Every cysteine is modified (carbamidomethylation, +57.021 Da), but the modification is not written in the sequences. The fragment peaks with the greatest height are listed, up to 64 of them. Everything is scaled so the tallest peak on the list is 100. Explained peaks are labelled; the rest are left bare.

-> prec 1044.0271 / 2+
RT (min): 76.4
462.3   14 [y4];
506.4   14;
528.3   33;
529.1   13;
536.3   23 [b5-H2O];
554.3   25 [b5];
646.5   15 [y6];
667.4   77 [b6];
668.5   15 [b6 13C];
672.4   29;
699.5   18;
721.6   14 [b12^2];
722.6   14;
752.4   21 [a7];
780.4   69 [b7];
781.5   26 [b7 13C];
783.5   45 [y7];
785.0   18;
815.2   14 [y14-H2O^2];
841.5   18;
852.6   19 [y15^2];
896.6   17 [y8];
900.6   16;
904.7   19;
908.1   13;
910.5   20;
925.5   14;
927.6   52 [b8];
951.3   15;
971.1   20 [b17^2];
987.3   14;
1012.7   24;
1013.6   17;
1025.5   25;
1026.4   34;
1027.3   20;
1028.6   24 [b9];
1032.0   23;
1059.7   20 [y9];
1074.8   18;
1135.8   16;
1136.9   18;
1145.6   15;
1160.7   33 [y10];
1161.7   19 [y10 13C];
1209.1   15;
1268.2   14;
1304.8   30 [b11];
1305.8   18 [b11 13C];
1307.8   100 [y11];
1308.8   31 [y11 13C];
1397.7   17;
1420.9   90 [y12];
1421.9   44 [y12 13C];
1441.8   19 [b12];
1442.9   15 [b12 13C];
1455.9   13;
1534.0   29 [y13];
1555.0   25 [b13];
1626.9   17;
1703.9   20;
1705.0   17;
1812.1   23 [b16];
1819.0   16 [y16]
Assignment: MHDGLLLFTYLHLAADEK
ID confidence: good
Alternative assignments: none
Calculated mass: 2086.0557 Da
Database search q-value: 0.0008
Species: Cutibacterium granulosum
Observed mass: 2086.040 Da
Order not shown by the fragments: M1-H2, G4-L5, A15-D16

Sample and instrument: In terms of species, the sample is from Cutibacterium granulosum DSM 20700. Cleavage enzyme: trypsin. These are CID spectra acquired on Orbitrap Fusion Lumos. Fragment m/z values are accurate only to about 0.5.